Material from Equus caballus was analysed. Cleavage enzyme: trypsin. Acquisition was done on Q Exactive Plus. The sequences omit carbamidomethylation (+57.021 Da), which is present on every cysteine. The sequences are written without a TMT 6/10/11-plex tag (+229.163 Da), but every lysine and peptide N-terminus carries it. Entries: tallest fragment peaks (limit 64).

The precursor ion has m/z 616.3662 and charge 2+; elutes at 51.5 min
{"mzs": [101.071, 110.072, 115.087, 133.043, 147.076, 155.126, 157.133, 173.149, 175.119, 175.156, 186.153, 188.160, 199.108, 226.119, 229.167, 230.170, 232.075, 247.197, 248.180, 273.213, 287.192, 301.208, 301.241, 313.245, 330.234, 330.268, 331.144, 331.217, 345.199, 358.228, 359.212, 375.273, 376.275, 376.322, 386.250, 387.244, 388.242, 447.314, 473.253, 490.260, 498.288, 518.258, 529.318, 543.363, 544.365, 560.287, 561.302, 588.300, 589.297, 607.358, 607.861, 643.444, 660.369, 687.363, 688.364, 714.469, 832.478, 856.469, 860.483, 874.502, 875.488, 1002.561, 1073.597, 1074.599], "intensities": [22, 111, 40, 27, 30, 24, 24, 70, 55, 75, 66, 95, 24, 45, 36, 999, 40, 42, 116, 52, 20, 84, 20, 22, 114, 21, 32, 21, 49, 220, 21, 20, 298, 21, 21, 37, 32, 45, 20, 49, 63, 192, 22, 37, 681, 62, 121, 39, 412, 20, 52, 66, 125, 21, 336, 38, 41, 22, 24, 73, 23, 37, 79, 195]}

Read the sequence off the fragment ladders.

The precursor at m/z 616.3662, charge 2+, has a neutral mass of 1230.718 Da.

Start at 19.018 (water plus a proton) and follow the y series from the C-terminus:
y1 376.275: +357.257 = K(+229.16)
y2 447.314: +71.039 = A
y3 544.365: +97.051 = P
y5 714.469: +170.104 = a mass that would fit A + V, or G + L/I
y6 874.502: +160.033 = C(+57.02)
Interval from the last y ion to the full peptide (MH+): 357.22 = Q with the terminal +229.16

Take a proton (1.007) as the start and read the b series from the N-terminus:
b1 358.228: +357.221 = Q with the terminal +229.16
b2 518.258: +160.030 = C(+57.02)
b3 589.297: +71.039 = A
b4 688.364: +99.067 = V
(MH+ - H2O) less the final b ion: 525.35 = a stretch that the mass alone does not identify

The matched sequence, QCAVPAK, has a theoretical mass of 1230.716 Da.

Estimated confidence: near certain
Identified fragments: {"imm Q": 101.071, "imm C(cam)": 133.043, "tag ion": 230.170, "CA internal": 232.075, "a(1)": 330.234, "CAV internal": 331.144, "b(1)": 358.228, "y(1)": 376.275, "y(2)": 447.314, "a(2)": 490.260, "b(2)": 518.258, "y(3)": 544.365, "a(3)": 561.302, "b(3)": 589.297, "prec-H2O++": 607.358, "a(4)": 660.369, "b(4)": 688.364, "y(5)": 714.469, "y(6)": 874.502}